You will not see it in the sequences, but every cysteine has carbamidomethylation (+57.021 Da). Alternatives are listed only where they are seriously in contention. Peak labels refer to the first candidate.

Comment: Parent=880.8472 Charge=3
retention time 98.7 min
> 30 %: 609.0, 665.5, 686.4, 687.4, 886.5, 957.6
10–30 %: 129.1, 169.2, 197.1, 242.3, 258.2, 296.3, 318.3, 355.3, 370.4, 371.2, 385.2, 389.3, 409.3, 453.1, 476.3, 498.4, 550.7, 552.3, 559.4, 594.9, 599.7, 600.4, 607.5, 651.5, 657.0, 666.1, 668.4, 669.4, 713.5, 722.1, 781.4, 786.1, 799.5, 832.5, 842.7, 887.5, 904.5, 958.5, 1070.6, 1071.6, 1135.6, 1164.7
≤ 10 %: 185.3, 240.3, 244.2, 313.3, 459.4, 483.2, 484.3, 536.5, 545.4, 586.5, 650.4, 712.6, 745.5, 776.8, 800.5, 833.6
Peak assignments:
686.4: y7
957.6: y10
665.5: b12^2
687.4: y7 iso1
609.0: b11^2
886.5: y9
722.1: b13^2
958.5: y10 iso1
786.1: b14^2
559.4: b10^2
781.4: y8-H2O
476.3: y5
1070.6: y11
669.4: y7-NH3
799.5: y8
318.3: y3
370.4: b3
129.1: y1-H2O or b2^2
887.5: y9 iso1
389.3: y4
1071.6: y11 iso1
842.7: b15^2
668.4: y7-H2O
904.5: b8-NH3
Putative peptide: QKLPAHM(+15.99)VPVVLLQLASLPLSANGK
Est. probability: 0.99
Not ruled out: none in contention
Modifications: oxidation on M7
Chemical formula: C120H206N32O32S
Calculated mass: 2639.5197 Da
Explained intensity: 54%
Stretches of unproven order: Q1-L3, P4-V10, P19-L20, N23-K25

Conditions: Conditions of this sample: organism: Salmonella enterica serovar Typhimurium; material: cells; medium: M9CA medium with glucose. Cleaved with trypsin. Instrument | Orbitrap Fusion Lumos. Expect fragment mass errors of up to 0.5 m/z.